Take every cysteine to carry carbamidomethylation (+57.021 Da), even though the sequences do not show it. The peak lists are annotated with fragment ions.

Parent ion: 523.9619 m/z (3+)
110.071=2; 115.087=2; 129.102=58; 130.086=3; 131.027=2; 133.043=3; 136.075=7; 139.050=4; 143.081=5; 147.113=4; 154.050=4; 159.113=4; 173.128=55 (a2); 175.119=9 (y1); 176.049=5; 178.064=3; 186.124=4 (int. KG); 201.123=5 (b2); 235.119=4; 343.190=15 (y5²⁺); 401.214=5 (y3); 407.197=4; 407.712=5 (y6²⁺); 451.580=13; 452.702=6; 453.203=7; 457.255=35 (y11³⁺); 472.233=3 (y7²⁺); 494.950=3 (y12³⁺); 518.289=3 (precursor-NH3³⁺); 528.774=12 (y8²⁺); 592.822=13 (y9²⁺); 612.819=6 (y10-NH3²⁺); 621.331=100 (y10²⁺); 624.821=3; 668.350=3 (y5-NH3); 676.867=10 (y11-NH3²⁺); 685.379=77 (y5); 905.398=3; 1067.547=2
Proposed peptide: SIKGKLEEQRPER
How sure: 99%
Modifications: none | Theoretical neutral mass: 1568.8635 Da | Precursor mass error: +0.3 ppm | Share of listed intensity explained: 71% | Backbone bonds with an ion: 10 of 12 | Source protein: Translationally-controlled tumor protein (TPT1, P13693) | Protein's organism: Homo sapiens | Measured neutral mass: 1568.864 Da

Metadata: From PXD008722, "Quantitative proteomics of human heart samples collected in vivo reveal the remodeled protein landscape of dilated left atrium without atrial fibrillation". The sample was obtained from Homo sapiens. Sample conditions: material: right atrium biopsy; clinical group: mitral valve regurgitation; fraction: 9. The proteins underwent trypsin digestion. Fragmentation: HCD; instrument: Q Exactive.